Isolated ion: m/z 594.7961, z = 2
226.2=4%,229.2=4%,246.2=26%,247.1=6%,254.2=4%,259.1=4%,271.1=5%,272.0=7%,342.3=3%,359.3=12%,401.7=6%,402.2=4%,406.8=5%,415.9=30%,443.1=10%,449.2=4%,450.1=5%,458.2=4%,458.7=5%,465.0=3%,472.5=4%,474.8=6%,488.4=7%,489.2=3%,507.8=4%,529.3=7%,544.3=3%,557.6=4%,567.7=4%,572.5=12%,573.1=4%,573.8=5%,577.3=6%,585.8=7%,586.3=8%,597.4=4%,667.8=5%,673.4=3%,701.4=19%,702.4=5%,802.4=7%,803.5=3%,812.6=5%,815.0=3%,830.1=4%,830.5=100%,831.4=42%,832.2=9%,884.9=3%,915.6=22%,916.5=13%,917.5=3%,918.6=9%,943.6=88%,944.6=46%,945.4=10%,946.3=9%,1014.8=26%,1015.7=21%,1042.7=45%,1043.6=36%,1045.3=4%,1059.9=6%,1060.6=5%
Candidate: GGRGDEEELVK
Est. probability: 99%
Formula: C48H81N15O20; Theoretical neutral mass: 1187.5782 Da; Mass error: -0.5 ppm; Explained intensity: 66%; Bond coverage: 7 of 10; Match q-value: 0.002; From protein: Oxygen-evolving enhancer protein 1-1, chloroplastic (PSBO1, P23321); Termini: one end was not made by the enzyme
Labelled peaks: y2-NH3 229.2, y2 246.2, b3-NH3 254.2, y3 359.3, b8++ 415.9, b5 443.1, y4 488.4, y4 iso1 489.2, b6 572.5, b7 701.4, b7 iso1 702.4, b8-H2O 812.6, b8 830.5, b8 iso1 831.4, a9 915.6, y8 918.6, b9 943.6, b9 iso1 944.6, b10 1042.7, b10 iso1 1043.6

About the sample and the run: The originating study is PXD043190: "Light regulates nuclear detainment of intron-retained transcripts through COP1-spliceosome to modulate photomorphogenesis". Sample: Arabidopsis thaliana. Experimental condition: genotype: DCS4 overexpression (Flag tag); treatment: immunoprecipitation bait DCS4 (Flag tag). Digestion protease: trypsin. Instrument used: Orbitrap Fusion. Fragmentation used: HCD. Expect fragment mass errors of up to 0.5 m/z.